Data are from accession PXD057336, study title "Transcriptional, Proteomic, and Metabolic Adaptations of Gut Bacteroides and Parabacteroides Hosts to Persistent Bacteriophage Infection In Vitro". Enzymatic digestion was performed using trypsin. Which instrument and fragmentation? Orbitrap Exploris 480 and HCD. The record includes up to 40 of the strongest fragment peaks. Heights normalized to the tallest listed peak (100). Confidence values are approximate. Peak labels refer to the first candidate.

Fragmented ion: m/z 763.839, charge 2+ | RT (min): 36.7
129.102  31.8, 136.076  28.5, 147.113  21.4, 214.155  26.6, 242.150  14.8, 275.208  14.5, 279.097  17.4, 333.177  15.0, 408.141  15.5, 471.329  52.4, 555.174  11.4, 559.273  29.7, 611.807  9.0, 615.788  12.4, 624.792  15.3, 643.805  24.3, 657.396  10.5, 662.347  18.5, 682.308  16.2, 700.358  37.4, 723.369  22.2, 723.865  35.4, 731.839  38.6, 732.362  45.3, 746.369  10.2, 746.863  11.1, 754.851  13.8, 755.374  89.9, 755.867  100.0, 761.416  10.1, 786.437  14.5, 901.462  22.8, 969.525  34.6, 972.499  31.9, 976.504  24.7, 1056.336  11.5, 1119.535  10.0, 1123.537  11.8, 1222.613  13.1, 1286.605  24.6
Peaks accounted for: 147.113 -> y1+ +K | 275.208 -> y2+ +K | 471.329 -> y4+ +PV | 657.396 -> y6+ +AD | 786.437 -> y7+ +E | 901.462 -> y8+ +D | 972.499 -> y9+ +A | 1119.535 -> y10+ +M(+15.99) | 624.792 -> y11++ +E | 682.308 -> y12++ +D | 279.097 -> b2+ +YD | 408.141 -> b3+ +E | 555.174 -> b4+ +M(+15.99) | 1056.336 -> b9+ | 129.102 -> y1-H2O+ | 615.788 -> y11-H2O++ | 731.839 -> parent-CH4SO++ | 136.076 -> imm. Y
Peptide call: YDEM(+15.99)ADEADPVKK
Conf.: very high
Alternatives: none
Modified residues: oxidation on M4; Theoretical neutral mass: 1525.6606 Da; Matched intensity: 38%; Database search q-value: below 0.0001; Residues the ladder does not order: A8-D9, P10-V11
Another precursor seems to contribute: QIYM(+15.99)SQVSNKGEK (2+), giving 242.150 -> b2+ | 333.177 -> y3+ | 662.347 -> y6+ | 761.416 -> y7+ | 976.504 -> y9+ | 1123.537 -> y10+ | 1286.605 -> y11+